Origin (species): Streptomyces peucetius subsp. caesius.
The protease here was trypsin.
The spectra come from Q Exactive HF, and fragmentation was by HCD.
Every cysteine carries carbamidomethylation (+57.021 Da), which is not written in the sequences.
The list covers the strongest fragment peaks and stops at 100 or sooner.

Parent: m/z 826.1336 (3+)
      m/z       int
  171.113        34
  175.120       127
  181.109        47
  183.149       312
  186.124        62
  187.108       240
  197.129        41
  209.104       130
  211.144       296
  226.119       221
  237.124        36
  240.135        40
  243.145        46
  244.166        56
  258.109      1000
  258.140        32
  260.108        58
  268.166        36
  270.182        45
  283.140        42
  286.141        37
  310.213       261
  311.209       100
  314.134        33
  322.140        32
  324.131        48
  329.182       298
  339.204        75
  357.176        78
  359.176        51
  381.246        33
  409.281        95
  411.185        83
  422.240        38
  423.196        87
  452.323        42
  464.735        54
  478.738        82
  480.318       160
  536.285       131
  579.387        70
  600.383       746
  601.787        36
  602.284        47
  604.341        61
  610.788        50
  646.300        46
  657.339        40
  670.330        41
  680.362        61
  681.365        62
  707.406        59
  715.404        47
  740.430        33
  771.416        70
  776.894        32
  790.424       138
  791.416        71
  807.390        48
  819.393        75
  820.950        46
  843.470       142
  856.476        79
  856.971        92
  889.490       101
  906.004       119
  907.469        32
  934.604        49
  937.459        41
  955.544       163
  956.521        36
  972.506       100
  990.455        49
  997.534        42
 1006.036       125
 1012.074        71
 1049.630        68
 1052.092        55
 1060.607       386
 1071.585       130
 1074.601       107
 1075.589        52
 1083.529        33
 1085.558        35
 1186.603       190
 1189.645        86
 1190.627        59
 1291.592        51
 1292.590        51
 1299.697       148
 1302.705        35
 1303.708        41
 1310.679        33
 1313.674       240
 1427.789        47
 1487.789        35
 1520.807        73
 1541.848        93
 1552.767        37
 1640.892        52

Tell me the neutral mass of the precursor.
(m/z − 1.00728) × 3 = 2475.379 Da.

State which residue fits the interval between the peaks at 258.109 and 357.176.
Measured gap 99.067 versus residue mass 99.068: a match to valine (V).

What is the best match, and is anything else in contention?
AADVPIVVAVNKIDVEGADPTKVR
ID confidence: 99%

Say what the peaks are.
VA internal = 171.113; y1 = 175.120; PI-28 internal = 183.149; VP internal = 197.129; PI internal = 211.144; NK internal = 243.145; b3 = 258.109; VVA internal = 270.182; ADV internal = 286.141; VPI internal = 310.213; DPT internal = 314.134; a4 = 329.182; b4 = 357.176; VPIV internal = 409.281; y8(2+) = 422.240; PIVVA internal = 480.318; y10(2+) = 536.285; PIVVAV internal = 579.387; y5 = 600.383; y6 = 715.404; y21(3+) = 740.430; y14(2+) = 771.416; y15(2+) = 820.950; y8 = 843.470; y16(2+) = 856.476; y16(2+) iso1 = 856.971; y17(2+) = 906.004; y18(2+) = 955.544; y9 = 972.506; y19(2+) = 1012.074; y20-17(2+) = 1052.092; y20(2+) = 1060.607; y10 = 1071.585; y11 = 1186.603; y12 = 1299.697; y13 = 1427.789; y14 = 1541.848; y15 = 1640.892